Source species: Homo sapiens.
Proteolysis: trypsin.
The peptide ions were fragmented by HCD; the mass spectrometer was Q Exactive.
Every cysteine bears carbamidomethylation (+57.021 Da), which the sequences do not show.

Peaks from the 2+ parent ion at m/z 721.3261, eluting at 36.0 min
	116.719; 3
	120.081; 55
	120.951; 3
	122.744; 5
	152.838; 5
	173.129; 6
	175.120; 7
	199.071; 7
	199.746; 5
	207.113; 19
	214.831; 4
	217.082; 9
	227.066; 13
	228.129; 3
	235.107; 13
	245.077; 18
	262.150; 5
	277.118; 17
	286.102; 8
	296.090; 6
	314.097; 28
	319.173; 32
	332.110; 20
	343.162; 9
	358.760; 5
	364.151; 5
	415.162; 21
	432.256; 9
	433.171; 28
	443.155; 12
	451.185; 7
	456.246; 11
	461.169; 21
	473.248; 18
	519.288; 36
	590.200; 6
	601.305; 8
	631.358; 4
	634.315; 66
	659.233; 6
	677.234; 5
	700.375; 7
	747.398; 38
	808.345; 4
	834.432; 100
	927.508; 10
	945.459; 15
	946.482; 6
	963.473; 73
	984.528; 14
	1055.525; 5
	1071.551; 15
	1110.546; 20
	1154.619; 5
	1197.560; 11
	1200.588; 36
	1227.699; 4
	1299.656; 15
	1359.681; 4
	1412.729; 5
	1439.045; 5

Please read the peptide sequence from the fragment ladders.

The precursor is at m/z 721.3261, its charge is 2+, and its neutral mass is 1440.638 Da.

y ions in order from the C-terminus, measured from water plus a proton (19.018):
y1 175.120: +156.102 = R
y2 262.150: +87.030 = S
y3 319.173: +57.023 = G
y4 432.256: +113.083 = L/I
y5 519.288: +87.032 = S
y6 634.315: +115.027 = D
y7 747.398: +113.083 = L/I
y8 834.432: +87.034 = S
y9 963.473: +129.041 = E
y10 1110.546: +147.073 = F
y11 1197.560: +87.014 = S
MH+ exceeds the last y ion by 244.08, corresponding to perhaps D + E, or M(+15.99) + P (order unknown)

b ladder (N-terminus first), start = proton (1.007):
b2 245.077: +244.070 = perhaps D + E, or M(+15.99) + P (order unknown)
b3 332.110: +87.033 = S
b? 808.345: +476.235 = a gap, not read here

That gives [gap 244.070]SFESLDSLGSR; these steps do not settle the rest. Each L may be isoleucine.

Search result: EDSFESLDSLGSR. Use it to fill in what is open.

The gap of 244.070 is ED, calculated 244.070.
Its calculated mass is 1440.637 Da, and the precursor gives 1440.638.

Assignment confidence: 0.99
Fragment annotation:
120.081	immonium F
175.120	y_1
207.113	internal SF-CO
217.082	a_2
227.066	b_2-H2O
235.107	internal SF
245.077	b_2
262.150	y_2
277.118	internal FE
314.097	b_3-H2O
319.173	y_3
332.110	b_3
364.151	internal SFE
432.256	y_4
451.185	internal SFES
461.169	b_4-H2O
519.288	y_5
634.315	y_6
677.234	b_6-H2O
747.398	y_7
808.345	b_7
834.432	y_8
945.459	y_9-H2O
963.473	y_9
1110.546	y_10
1197.560	y_11